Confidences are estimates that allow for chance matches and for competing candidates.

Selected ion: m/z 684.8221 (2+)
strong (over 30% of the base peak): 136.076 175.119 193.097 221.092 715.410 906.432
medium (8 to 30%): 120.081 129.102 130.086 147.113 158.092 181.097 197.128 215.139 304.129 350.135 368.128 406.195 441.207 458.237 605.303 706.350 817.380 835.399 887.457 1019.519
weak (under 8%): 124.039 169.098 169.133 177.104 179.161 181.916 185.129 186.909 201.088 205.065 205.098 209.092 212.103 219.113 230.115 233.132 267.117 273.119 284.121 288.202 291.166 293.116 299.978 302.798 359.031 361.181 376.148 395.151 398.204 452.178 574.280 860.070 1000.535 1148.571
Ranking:
1. GYELAETFPADR	secure, 99%
Mods: none | Calculated mass: 1367.6357 Da | Explained intensity: 66% | Cleavages seen: 9 of 11 | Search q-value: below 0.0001 | Protein: Nucleoid-associated protein PMI0825 (PMI0825, B4ET92) | Residues: 265-276 | Measured neutral mass: 1367.630 Da | Residues whose order the peaks leave open: G1-Y2, A10-D11
Peak assignments: 120.081 immonium F; 136.076 immonium Y; 158.092 y1-NH3; 169.098 internal-PA; 175.119 y1; 185.129 internal-LA; 193.097 a2; 201.088 internal-AE; 221.092 b2; 273.119 y2-NH3; 293.116 internal-YE; 350.135 b3; 361.181 y3; 406.195 internal-YEL; 441.207 y4-NH3; 458.237 y4; 605.303 y5; 706.350 y6; 817.380 y7-H2O; 835.399 y7; 906.432 y8; 1019.519 y9; 1148.571 y10

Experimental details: Species listed for the study: Candida albicans and Proteus mirabilis HI4320. Sample details: strain: HI4320; medium: KBM cell culture medium; treatment: none (unconditioned medium); time: 5 h. Cleaved with trypsin. Instrument of acquisition: Q Exactive HF.